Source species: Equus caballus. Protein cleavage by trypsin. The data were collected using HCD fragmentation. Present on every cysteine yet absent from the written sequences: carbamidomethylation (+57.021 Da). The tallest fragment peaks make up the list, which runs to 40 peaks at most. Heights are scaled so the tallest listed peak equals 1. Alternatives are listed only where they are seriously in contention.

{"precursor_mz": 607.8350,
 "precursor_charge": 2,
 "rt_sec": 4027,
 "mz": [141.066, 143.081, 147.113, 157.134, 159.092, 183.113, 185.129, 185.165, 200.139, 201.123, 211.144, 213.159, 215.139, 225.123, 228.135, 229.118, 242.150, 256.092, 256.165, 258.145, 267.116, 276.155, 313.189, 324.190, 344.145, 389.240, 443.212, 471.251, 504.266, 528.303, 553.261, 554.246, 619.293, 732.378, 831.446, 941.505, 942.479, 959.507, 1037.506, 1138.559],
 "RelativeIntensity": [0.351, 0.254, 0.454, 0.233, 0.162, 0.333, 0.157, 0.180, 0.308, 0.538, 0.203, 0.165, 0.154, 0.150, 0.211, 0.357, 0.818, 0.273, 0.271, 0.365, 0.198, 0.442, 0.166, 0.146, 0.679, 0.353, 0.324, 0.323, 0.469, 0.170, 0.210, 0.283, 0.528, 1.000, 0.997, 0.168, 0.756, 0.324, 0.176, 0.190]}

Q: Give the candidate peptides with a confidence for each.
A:
* AAIQVLDDIEK (0.99)

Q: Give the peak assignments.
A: 732.378: y6, 831.446: y7, 242.150: int. IQ, 942.479: y8-NH3, 344.145: int. LDD, 201.123: int. LD-CO, 619.293: y5, 504.266: y4, 147.113: y1, 276.155: y2, 258.145: y2-H2O, 229.118: int. LD, 389.240: y3, 443.212: int. VLDD, 959.507: y8, 471.251: y8-H2O(2+), 200.139: int. QV-CO, 256.165: b3, 143.081: b2, 157.134: int. AI-CO, 228.135: int. QV, 185.165: int. VL-CO, 313.189: int. AIQ, 213.159: int. VL, 185.129: int. AI

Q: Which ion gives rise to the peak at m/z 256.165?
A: m/z: 256.165 | Ion: b3 | Description: the first 3 residues (AAI), charge 1+